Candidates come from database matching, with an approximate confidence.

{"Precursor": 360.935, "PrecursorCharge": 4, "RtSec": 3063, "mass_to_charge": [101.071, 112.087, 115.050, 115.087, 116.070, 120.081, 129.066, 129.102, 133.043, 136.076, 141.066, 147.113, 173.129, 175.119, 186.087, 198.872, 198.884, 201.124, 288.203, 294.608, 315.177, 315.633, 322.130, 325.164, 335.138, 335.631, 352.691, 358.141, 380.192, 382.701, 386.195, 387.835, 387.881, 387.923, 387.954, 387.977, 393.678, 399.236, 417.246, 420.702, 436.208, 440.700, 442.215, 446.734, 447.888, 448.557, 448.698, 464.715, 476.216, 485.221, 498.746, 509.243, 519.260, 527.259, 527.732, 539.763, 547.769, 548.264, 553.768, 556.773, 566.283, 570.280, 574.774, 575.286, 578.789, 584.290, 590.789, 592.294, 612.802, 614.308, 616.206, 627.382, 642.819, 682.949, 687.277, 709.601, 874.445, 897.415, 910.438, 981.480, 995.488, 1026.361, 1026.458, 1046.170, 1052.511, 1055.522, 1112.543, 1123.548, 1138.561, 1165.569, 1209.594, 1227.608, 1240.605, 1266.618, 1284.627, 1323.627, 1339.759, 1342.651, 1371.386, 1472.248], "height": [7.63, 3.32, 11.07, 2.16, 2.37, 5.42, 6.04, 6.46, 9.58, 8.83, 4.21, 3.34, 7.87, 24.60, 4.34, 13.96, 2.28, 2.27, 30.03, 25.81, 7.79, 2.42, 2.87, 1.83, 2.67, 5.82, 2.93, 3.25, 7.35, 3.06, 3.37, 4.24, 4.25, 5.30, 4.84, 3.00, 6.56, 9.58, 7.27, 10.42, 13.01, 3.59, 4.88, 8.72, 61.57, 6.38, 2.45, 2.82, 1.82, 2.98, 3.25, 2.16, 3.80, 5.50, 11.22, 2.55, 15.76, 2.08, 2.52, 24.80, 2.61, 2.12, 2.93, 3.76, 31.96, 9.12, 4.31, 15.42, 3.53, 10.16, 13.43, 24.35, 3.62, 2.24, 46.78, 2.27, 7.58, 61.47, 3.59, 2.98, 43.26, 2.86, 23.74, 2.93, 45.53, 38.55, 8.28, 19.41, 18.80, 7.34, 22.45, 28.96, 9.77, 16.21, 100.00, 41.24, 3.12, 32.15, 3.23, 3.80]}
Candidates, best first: unassigned

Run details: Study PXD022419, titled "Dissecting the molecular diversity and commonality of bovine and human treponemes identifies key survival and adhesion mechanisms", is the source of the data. Sample conditions: organism: Treponema phagedenis; material: cell pellet. Digestion of the proteins employed trypsin. Instrument for these spectra: Q Exactive.